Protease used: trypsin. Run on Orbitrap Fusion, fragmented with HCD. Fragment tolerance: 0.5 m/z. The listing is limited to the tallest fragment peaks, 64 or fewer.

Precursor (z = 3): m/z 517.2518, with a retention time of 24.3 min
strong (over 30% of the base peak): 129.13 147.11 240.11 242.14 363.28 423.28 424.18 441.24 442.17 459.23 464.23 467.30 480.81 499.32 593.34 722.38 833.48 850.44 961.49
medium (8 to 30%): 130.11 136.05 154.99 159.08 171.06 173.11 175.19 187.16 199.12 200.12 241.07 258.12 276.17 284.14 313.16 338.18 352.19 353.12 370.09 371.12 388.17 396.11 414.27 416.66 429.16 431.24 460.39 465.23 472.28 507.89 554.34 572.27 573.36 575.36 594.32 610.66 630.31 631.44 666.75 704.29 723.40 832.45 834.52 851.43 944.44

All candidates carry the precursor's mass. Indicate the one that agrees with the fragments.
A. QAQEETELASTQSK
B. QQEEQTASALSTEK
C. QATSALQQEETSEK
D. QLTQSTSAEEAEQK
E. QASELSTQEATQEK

The answer is C. In terms of matched b and y ions, the counts are 2 for A, 3 for B, 11 for C, 2 for D and 7 for E.

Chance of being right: 99%
Annotation: 441.24: b5-H2O | 722.38: y6 | 459.23: b5 | 850.44: y7 | 464.23: y4 | 129.13: y1-H2O | 363.28: y3 | 593.34: y5 | 442.17: b5-H2O 13C | 147.11: y1 | 276.17: y2 | 723.40: y6 13C | 460.39: b5 13C | 832.45: y7-H2O | 554.34: b6-H2O | 200.12: b2 | 851.43: y7 13C | 572.27: b6 | 284.14: b3-NH3 | 388.17: b4 | 431.24: a5